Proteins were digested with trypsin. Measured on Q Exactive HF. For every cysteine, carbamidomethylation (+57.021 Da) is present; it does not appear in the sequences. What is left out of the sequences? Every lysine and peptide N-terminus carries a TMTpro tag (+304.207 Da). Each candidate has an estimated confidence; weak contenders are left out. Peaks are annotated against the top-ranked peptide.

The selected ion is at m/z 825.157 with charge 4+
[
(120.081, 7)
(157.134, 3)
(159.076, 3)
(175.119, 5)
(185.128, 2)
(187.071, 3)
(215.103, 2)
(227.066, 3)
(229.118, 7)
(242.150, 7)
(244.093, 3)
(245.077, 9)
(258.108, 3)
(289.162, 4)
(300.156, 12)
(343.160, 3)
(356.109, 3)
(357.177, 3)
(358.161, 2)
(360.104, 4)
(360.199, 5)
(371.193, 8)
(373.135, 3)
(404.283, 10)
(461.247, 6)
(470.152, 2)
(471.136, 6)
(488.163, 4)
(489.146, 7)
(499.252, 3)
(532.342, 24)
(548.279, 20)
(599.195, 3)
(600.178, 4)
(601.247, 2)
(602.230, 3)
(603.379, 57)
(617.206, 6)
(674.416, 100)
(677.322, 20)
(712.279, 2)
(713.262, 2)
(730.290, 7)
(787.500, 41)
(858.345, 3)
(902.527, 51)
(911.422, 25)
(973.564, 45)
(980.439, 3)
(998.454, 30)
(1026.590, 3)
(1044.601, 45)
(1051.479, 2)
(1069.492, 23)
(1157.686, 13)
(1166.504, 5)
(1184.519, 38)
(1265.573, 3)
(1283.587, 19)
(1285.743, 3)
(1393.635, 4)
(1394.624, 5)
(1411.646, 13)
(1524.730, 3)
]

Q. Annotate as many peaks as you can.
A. 175.119 is y1, 289.162 is y2, 360.199 is y3, 461.247 is y4, 548.279 is y5, 677.322 is y6, 911.422 is y8, 998.454 is y9, 1069.492 is y10, 1184.519 is y11, 1283.587 is y12, 1411.646 is y13, 1524.730 is y14, 404.283 is b1, 532.342 is b2, 603.379 is b3, 674.416 is b4, 787.500 is b5, 902.527 is b6, 973.564 is b7, 1044.601 is b8, 1157.686 is b9, 1285.743 is b10, 980.439 is y9-H2O, 1051.479 is y10-H2O, 1166.504 is y11-H2O, 1265.573 is y12-H2O, 1393.635 is y13-H2O, 1394.624 is y13-NH3, 1026.590 is b8-H2O, 157.134 is internal-AL-CO, 159.076 is internal-AS, 185.128 is internal-AL, 187.071 is internal-DA, 215.103 is internal-VD, 227.066 is internal-DE-H2O, 229.118 is internal-LD, 242.150 is internal-LQ, 244.093 is internal-QD, 245.077 is internal-DE, 258.108 is internal-DAA, 300.156 is internal-ALD, 343.160 is internal-QVD, 357.177 is internal-LQD, 358.161 is internal-DEI, 360.104 is internal-DED, 371.193 is internal-EIQ, 373.135 is internal-QDE, 488.163 is internal-QDED, 489.146 is internal-DEDE, 120.081 is imm(F)

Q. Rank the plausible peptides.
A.
* VQAALDAALQDEDEIQVDASSFESTANR 0.99